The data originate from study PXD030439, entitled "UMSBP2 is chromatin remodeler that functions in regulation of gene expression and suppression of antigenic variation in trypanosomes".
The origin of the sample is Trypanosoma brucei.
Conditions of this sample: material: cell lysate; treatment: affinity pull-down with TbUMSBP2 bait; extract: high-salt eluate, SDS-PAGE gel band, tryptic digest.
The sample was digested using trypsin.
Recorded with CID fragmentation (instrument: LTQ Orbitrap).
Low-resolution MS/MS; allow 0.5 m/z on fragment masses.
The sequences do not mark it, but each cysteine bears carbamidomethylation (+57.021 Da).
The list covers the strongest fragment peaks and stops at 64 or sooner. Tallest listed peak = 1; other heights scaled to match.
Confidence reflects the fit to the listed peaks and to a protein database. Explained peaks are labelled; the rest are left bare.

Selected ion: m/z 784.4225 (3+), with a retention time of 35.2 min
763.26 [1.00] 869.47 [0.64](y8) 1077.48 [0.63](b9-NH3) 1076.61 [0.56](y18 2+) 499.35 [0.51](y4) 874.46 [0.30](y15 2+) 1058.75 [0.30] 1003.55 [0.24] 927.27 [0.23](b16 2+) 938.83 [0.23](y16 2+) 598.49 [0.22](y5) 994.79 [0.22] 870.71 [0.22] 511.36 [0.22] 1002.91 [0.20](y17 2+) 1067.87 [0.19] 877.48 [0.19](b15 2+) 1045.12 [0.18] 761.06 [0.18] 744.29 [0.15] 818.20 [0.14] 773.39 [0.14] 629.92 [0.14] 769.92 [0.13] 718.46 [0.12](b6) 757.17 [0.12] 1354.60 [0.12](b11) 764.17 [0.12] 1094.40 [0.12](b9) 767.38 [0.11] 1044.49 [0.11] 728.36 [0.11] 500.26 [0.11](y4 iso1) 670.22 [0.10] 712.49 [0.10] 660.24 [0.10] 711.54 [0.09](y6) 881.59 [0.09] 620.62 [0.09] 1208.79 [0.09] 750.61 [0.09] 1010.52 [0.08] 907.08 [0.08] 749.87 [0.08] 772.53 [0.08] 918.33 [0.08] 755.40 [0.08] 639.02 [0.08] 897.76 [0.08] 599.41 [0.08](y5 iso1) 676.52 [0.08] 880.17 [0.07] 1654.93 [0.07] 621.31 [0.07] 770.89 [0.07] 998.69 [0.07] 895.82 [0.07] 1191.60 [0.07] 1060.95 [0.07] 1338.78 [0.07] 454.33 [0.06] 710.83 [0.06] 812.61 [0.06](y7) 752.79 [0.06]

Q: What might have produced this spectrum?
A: AKFEELNM[+15.9949]DLFKGTLVPVQR
Estimated confidence: 99%

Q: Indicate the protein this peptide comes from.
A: Glucose-regulated protein 78, putative (Tb11.02.5450, Q384Q5), residues 327 to 346.